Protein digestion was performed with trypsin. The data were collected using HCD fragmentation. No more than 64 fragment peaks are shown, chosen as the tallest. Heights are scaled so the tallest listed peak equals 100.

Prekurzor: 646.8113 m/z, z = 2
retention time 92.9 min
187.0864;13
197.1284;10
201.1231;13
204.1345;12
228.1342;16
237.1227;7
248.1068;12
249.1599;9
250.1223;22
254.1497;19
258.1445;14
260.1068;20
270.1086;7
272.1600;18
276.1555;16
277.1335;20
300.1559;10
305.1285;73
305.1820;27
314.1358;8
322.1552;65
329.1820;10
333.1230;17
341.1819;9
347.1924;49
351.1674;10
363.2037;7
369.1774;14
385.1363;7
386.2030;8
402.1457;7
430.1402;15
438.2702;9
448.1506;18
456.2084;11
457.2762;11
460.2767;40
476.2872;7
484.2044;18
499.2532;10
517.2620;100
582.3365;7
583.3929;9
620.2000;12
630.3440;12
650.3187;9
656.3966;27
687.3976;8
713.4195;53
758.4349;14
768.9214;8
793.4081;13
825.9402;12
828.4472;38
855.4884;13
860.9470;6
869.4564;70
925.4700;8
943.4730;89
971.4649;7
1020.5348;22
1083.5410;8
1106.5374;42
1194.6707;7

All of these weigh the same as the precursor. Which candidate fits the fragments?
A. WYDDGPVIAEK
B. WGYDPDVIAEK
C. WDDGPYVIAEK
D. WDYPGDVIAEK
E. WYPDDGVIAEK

A, peptide WYDDGPVIAEK. b and y ions matched: 8 for A, 4 for B, 4 for C, 5 for D and 5 for E.

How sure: very high, 99%
Fragment matches:
276.1555  y2
347.1924  y3
460.2767  y4
656.3966  y6
713.4195  y7
828.4472  y8
943.4730  y9
1106.5374  y10
258.1445  y2-H2O
329.1820  y3-H2O
925.4700  y9-H2O
322.1552  a2
254.1497  int GPV
270.1086  int DGP
369.1774  int DGPV
385.1363  int DDGP